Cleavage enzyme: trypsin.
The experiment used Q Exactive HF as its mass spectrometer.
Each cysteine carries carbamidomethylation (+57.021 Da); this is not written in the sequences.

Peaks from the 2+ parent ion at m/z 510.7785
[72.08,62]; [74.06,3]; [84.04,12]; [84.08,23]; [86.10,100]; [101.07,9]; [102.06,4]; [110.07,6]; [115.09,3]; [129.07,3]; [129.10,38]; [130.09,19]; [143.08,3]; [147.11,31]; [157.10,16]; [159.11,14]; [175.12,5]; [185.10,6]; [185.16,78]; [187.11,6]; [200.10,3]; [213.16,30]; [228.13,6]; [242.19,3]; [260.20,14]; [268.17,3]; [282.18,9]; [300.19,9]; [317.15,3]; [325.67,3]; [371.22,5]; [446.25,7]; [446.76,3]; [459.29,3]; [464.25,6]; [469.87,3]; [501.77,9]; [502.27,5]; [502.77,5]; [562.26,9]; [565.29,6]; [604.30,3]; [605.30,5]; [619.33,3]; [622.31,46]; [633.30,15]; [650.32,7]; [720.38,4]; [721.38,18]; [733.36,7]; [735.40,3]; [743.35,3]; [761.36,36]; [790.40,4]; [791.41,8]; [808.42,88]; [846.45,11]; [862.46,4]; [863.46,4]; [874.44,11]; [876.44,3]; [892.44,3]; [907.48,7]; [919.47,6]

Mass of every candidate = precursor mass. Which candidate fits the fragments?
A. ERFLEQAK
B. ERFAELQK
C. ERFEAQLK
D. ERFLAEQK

ERFEAQLK, choice C.

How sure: 0.99
Annotation:
ion	m/z
imm E-H2O	84.04
imm K-NH3	84.08
imm L/I	86.10
imm Q	101.07
a1	102.06
y1-H2O	129.10
y1-NH3	130.09
y1	147.11
y2-H2O	242.19
y2	260.20
b5 2+	317.15
y3-NH3	371.22
y7 2+	446.25
y4	459.29
p-H2O 2+	501.77
p-NH3 2+	502.27
p-NH3 2+ 13C	502.77
b4	562.26
b5	633.30
a6	733.36
y6	735.40
b6-H2O	743.35
b6	761.36
a7	846.45
b7	874.44
Further peaks fit a co-eluting peptide: IVSVGTTSTR (2+, m/z 510.79): y1 175.12, b2 213.16, b3 300.19, y4 464.25, y5 565.29, y6 622.31, y7 721.38, y8 808.42, y9 907.48